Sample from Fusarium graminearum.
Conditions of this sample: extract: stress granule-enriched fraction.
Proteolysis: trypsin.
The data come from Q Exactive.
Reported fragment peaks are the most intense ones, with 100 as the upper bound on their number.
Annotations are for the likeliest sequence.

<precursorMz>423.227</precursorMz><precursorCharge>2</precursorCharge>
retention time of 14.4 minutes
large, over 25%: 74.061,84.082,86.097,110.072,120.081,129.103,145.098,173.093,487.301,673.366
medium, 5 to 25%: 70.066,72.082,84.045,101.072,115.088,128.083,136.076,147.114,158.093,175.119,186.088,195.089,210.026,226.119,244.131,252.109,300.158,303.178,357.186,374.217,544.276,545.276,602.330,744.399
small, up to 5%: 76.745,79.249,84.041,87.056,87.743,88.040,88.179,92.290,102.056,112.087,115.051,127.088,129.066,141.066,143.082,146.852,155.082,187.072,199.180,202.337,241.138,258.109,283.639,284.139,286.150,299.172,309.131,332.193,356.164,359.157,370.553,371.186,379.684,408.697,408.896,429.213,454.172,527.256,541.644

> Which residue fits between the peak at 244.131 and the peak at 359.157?
The distance between the peaks is 115.026, which fits the residue mass of aspartate (D), 115.027.

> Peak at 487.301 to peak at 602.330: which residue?
The observed gap, 115.029, agrees with the residue mass of aspartate (D), 115.027.

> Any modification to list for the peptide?
The answer is no.

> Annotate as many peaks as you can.
175.12 = y1 +R, 303.18 = y2 +Q, 374.22 = y3 +A, 487.30 = y4 +I, 602.33 = y5 +D, 673.37 = y6 +A, 744.40 = y7 +A, 173.09 = b2 +TA, 244.13 = b3 +A, 359.16 = b4 +D, 158.09 = y1-NH3, 286.15 = y2-NH3, 357.19 = y3-NH3, 155.08 = b2-H2O, 226.12 = b3-H2O, 74.06 = a1, 145.10 = a2, 115.09 = internal AA-CO, 143.08 = internal AA, 187.07 = internal AD, 258.11 = internal AAD, 300.16 = internal ADI, 84.05 = Imm-Q-NH3, 86.10 = Imm-L/I, 88.04 = Imm-D, 101.07 = Imm-Q, 112.09 = Imm-R-NH3

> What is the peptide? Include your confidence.
TAADIAQR
Estimated confidence: 99%

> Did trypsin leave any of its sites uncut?
It has none.

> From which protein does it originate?
Uncharacterized protein (FUG_LOCUS179163, A0A2H3GLR8, Gibberella zeae), residues 239 to 246.

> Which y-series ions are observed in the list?
y1, y2, y3, y4, y5, y6 and y7.

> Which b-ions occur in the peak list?
b2, b3 and b4.